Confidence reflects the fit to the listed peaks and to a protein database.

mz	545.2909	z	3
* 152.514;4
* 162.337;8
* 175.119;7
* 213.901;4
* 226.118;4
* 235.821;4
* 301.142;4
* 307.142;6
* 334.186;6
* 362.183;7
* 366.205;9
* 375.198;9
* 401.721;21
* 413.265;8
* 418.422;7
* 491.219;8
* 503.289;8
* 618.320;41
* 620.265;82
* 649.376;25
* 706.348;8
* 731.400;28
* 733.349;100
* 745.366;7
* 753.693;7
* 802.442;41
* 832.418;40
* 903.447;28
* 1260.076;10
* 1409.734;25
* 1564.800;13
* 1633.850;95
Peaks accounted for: y3 (375.198) | y4 (503.289) | y5 (618.320) | y6 (731.400) | y6^2+ (366.205) | y7 (802.442) | y7^2+ (401.721) | y12 (1409.734) | b3 (362.183) | b4 (491.219) | b5 (620.265) | b6 (733.349) | b7 (832.418) | b8 (903.447) | a3 (334.186) | parent (1633.850)
Proposed peptide: [-17.0265]-QLHEELVALDKNNK
Confidence in the match: very strong, 99%
Chemical formula: C71H116N20O24 | Monoisotopic mass: 1632.8471 Da | Mass error: +2.3 ppm | Bond coverage: 10 of 13 | Precursor neutral mass: 1632.851 Da

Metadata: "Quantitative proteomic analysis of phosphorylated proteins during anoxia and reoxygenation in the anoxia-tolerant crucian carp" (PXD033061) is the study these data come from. Sample origin: Carassius carassius. The sample: material: brain; extract: phosphopeptides (TiO2 enrichment). Proteolysis: trypsin. Measured on Q Exactive.